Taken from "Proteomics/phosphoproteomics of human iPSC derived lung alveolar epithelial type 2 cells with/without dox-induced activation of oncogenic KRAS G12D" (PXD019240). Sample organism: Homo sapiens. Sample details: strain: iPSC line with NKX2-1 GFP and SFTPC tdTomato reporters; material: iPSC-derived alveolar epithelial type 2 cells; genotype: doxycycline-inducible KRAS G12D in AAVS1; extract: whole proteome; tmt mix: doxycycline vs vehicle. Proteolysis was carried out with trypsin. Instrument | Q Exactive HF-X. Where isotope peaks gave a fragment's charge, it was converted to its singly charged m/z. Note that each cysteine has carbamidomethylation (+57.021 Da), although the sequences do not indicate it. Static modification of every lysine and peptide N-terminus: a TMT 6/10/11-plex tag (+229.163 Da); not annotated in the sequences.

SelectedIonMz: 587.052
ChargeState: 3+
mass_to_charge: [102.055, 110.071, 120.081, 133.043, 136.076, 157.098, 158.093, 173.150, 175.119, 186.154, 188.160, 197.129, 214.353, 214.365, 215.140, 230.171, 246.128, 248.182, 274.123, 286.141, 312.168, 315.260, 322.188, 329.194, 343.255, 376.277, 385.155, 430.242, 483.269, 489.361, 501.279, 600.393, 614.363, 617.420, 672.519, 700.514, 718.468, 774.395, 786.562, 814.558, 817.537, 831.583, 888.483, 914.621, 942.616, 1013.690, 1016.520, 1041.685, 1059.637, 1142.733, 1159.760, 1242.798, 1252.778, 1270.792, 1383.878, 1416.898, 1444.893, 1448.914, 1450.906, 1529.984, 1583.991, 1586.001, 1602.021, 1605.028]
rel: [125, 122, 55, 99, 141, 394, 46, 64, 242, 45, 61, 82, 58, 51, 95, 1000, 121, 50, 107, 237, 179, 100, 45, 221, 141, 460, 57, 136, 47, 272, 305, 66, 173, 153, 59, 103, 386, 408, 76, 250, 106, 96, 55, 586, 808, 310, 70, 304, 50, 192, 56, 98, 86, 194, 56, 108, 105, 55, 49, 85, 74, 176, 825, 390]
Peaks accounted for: [(230.171, "cleaved tag"), (315.260, "a1+"), (343.255, "b1+"), (376.277, "y1+"), (489.361, "y2+"), (600.393, "y3-NH3+"), (617.420, "y3+"), (672.519, "a2+"), (700.514, "b2+"), (718.468, "y4+"), (786.562, "a3+"), (814.558, "b3+"), (817.537, "y5+"), (914.621, "a4+"), (942.616, "b4+"), (1013.690, "a5+"), (1041.685, "b5+"), (1059.637, "y7+"), (1142.733, "b6+"), (1242.798, "a7+"), (1252.778, "b7-H2O+"), (1270.792, "b7+"), (1383.878, "b8+"), (1416.898, "y8+")]
Candidate sequences:
- LKNQVTQLK [0.99]
Molecular formula: C71[13C]12H146N17[15N]3O20
Calculated monoisotopic mass: 1758.1336 Da
Bonds covered: 8 of 8
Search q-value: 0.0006
Neutral mass: 1758.134 Da
Stretches of unproven order: none